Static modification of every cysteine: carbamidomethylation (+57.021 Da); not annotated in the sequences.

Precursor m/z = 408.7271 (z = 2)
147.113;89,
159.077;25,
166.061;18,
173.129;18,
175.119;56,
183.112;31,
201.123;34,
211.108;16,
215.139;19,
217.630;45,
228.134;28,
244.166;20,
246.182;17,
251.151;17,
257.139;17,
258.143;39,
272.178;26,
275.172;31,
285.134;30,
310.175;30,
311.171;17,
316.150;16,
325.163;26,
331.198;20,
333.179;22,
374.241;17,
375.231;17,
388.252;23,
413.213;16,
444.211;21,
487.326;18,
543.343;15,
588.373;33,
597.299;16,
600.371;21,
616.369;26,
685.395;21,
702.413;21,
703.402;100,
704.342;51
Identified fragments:
- y1 +K, 147.113
- y3 +PS, 331.198
- y5 +VL, 543.343
- y5(2+), 272.178
- a2, 159.077
Rank 1: DASVLPSK
P(correct): 45%
Next best: ESGPSLVK (confidence 10%)
More than one sequence is compatible with the scan.

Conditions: Biological source: Bos taurus. Recorded for this sample: material: testes parenchyma. The digestion used trypsin. Mass spectrometer Q Exactive, fragmentation HCD.